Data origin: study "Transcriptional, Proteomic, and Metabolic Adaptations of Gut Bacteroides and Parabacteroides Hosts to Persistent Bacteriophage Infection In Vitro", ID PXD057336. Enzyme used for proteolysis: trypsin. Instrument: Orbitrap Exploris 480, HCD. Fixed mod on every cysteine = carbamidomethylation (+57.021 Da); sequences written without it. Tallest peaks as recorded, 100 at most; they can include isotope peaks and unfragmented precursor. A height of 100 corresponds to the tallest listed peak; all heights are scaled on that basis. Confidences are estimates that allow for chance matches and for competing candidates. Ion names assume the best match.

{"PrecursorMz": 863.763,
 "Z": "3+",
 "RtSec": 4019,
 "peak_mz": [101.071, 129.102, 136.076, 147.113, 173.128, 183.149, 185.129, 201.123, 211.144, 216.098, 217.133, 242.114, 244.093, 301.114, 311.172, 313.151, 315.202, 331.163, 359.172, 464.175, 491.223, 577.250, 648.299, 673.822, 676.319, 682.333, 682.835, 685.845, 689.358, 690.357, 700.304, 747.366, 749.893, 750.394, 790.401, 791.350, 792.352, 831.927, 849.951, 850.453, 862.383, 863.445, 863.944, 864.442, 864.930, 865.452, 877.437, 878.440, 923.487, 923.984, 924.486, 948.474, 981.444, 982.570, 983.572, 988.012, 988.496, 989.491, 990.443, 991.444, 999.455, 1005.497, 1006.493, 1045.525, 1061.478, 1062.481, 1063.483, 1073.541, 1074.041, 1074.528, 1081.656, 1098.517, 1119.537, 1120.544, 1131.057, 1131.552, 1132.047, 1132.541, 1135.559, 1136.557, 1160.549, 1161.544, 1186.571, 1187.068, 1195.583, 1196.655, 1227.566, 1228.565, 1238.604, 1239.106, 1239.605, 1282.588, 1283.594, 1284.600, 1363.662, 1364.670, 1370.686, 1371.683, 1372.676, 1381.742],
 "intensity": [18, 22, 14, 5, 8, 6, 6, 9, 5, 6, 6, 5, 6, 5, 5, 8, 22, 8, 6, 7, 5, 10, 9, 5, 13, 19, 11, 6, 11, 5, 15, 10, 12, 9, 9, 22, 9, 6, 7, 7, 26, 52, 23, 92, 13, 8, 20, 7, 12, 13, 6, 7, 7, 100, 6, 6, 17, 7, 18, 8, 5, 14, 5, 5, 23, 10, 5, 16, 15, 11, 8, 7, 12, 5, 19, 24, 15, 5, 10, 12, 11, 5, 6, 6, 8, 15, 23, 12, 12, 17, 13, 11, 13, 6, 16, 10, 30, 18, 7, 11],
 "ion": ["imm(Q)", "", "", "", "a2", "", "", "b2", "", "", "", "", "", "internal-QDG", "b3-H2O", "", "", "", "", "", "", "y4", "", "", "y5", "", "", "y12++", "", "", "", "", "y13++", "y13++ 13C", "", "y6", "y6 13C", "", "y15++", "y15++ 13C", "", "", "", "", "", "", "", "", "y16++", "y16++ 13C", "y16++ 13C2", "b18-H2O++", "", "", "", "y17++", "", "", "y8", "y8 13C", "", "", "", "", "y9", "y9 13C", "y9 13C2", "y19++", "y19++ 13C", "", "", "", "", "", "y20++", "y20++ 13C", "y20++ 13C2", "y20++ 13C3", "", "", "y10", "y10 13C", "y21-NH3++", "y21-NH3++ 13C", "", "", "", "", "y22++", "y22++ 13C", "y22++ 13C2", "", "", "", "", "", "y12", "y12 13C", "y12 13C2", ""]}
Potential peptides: {"ISQDGNEFTVKPIVAQADVNQCR": "near certain, 99%"}
Matched intensity: 36%; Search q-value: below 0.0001; From protein: Cupin domain-containing protein (DWX27_11605, A0A3E4IF08); Residues: 17-39; Order not fixed by the main ion series: G5-N6, T9-V10, P12-I13, Q16-A17, N20-R23
Probably mixed in: AETHNFPTTVEPFNGASTGTGGEIR (3+), giving 689.358 -> y7, 700.304 -> b6, 790.401 -> y8, 877.437 -> y9, 999.455 -> b9, 1005.497 -> y11, 1098.517 -> b10, 1119.537 -> y12, 1227.566 -> b11, 1363.662 -> y14